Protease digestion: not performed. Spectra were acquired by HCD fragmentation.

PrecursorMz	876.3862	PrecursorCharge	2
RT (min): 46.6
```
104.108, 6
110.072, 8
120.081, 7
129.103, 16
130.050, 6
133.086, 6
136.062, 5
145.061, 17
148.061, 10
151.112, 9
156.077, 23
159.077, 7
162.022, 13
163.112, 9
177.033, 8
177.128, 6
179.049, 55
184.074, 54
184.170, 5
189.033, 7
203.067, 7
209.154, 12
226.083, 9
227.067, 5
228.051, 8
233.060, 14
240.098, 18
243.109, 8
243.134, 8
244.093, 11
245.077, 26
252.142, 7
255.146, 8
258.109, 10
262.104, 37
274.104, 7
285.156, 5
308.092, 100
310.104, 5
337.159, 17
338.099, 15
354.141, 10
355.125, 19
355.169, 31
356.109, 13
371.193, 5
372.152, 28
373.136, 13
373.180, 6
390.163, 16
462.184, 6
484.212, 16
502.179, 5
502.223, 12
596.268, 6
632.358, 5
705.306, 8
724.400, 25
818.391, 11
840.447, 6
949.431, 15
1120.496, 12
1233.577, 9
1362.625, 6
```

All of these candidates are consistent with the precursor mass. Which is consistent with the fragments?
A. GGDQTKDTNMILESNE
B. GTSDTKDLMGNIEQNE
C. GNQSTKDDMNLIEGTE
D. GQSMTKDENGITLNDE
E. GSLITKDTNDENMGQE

Result: B, GTSDTKDLMGNIEQNE. b and y ions matched: 3 for A, 11 for B, 1 for C, 1 for D and 2 for E.

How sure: 90%
Ions assigned: 130.050 [y1-H2O], 148.061 [y1], 159.077 [b2], 244.093 [y2-H2O], 245.077 [y2-NH3], 262.104 [y2], 285.156 [int GNI], 371.193 [int IEQ], 372.152 [y3-H2O], 373.136 [y3-NH3], 390.163 [y3], 462.184 [b5], 502.179 [y4-NH3], 705.306 [b7], 818.391 [b8], 949.431 [b9], 1120.496 [b11], 1233.577 [b12], 1362.625 [b13]